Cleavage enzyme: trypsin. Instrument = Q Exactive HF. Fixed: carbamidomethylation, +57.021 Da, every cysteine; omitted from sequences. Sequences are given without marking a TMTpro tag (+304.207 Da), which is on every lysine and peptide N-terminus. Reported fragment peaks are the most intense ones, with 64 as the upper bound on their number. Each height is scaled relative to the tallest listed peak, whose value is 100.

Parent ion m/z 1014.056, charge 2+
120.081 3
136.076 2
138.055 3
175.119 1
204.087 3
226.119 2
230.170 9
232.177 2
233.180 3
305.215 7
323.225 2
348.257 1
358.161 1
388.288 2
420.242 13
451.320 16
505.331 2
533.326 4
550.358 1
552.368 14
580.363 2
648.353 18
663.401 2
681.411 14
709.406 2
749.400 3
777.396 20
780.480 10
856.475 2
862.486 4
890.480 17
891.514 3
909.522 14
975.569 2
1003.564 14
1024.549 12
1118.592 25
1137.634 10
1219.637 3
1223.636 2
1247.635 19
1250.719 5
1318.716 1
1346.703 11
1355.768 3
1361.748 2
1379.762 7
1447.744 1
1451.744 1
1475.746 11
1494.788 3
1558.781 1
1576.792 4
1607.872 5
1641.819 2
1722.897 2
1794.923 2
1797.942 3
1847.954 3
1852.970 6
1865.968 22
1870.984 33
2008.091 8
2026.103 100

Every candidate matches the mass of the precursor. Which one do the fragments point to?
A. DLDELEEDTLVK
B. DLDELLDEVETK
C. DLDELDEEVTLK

B, namely DLDELLDEVETK. Matched b and y fragment ions: 12 for A, 22 for B and 12 for C.

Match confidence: confident, 99%
Peak annotations:
305.215,intact tag
358.161,int. LDE
420.242,b1
451.320,y1
505.331,a2
533.326,b2
552.368,y2
648.353,b3
663.401,y3-H2O
681.411,y3
749.400,a4
777.396,b4
780.480,y4
862.486,a5
890.480,b5
891.514,y5-H2O
909.522,y5
975.569,a6
1003.564,b6
1024.549,y6
1118.592,b7
1137.634,y7
1219.637,a8
1247.635,b8
1250.719,y8
1318.716,a9
1346.703,b9
1361.748,y9-H2O
1379.762,y9
1447.744,a10
1475.746,b10
1494.788,y10
1558.781,b11-H2O
1576.792,b11
1607.872,y11